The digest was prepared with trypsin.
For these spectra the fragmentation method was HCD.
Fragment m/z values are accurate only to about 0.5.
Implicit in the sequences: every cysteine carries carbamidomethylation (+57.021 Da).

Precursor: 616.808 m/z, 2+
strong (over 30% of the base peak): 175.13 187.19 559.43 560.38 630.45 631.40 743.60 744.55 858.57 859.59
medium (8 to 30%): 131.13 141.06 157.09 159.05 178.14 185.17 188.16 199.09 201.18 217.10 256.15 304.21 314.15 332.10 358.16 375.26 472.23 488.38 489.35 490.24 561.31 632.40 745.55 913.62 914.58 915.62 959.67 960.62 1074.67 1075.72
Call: ASDTDLAALAER
Assignment confidence: very strong, 99%
Formula: C50H85N15O21
Intensity explained: 47%
Bond coverage: 9 of 11
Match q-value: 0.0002
Order not shown by the fragments: A1-S2, L9-A10
Ions assigned: a2 at 131.13, b2-H2O at 141.06, b2 at 159.05, y1 at 175.13, b3-H2O at 256.15, y2 at 304.21, b4 or y3 at 375.26, b5-H2O at 472.23, y4 at 488.38, y4 M+1 at 489.35, b5 at 490.24, y5 at 559.43, y6 at 630.45, y7 at 743.60, y8 at 858.57, y9 at 959.67, y10 at 1074.67